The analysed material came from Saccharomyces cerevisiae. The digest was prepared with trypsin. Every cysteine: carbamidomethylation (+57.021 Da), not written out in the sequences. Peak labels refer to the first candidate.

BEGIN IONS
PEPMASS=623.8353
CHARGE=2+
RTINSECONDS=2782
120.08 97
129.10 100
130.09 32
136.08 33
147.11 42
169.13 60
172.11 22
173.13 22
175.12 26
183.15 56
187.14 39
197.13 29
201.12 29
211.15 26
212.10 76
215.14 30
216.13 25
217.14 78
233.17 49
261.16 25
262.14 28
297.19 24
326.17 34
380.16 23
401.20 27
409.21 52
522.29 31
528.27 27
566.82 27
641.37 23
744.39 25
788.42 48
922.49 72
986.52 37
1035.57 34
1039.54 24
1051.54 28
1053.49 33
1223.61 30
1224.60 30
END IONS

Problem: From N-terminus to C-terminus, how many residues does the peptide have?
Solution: The peptide is 12 residues long.

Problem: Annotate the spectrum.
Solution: y1 147.11, y2 262.14, y3 409.21, y4 522.29, y8 922.49, y9 1035.57, y10²⁺ 566.82, b3 212.10, y1-H2O 129.10, y1-NH3 130.09, int PLD 326.17, int LDTA 401.20, imm. F 120.08

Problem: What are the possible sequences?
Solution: GGPLDTAILFDK
Conf.: almost certain, 99%
Next best: none found

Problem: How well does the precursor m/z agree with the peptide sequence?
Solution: The deviation from the calculated m/z of 623.8375 is -3.6 ppm.

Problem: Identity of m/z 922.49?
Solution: The annotation at m/z 922.49 is y8, which stands for the last 8 residues (DTAILFDK), charge 1+.

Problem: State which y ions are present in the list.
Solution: y1, y2, y3, y4, y8, y9 and y10.

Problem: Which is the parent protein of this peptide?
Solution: Carbamoyl phosphate synthase arginine-specific small chain (CPA1, P07258), residues 354 to 365.